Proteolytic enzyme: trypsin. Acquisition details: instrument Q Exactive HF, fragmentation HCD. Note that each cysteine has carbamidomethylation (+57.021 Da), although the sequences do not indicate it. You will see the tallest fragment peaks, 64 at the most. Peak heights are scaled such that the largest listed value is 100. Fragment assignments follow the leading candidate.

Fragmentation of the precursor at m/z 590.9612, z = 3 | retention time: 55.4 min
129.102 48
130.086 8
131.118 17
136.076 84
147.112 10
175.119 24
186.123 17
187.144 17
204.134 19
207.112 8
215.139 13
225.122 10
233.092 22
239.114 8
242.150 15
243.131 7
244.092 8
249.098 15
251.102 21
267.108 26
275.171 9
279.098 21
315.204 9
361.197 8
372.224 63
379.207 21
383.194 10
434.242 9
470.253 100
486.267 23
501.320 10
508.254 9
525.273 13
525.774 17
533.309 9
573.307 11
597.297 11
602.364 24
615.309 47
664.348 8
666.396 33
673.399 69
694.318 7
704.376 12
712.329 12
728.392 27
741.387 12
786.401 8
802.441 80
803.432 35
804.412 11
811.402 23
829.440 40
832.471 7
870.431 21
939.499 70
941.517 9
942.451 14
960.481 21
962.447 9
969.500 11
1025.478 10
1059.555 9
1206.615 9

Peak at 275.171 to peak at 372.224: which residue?
The gap is 97.053, which matches proline (P), residue mass 97.053.

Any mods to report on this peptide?
Nope.

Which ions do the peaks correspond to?
147.11: y1, 204.13: y2, 275.17: y3, 372.22: y4, 486.27: y5, 615.31: y6, 728.39: y7, 829.44: y8, 960.48: y9, 1059.56: y10, 1206.62: y11, 804.41: y15^2, 279.10: b2, 712.33: b6, 811.40: b7, 129.10: y1-H2O, 130.09: y1-NH3, 186.12: y2-H2O, 597.30: y6-H2O, 694.32: b6-H2O, 1025.48: b9-H2O, 251.10: a2, 434.24: internal TGKF, 136.08: Imm-Y

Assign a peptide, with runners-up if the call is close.
YDTGKFVMTIENPAGK (secure)

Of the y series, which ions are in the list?
y1, y2, y3, y4, y5, y6, y7, y8, y9, y10, y11 and y15.

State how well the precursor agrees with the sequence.
Calculation gives m/z 590.9626, hence an error of -2.3 ppm.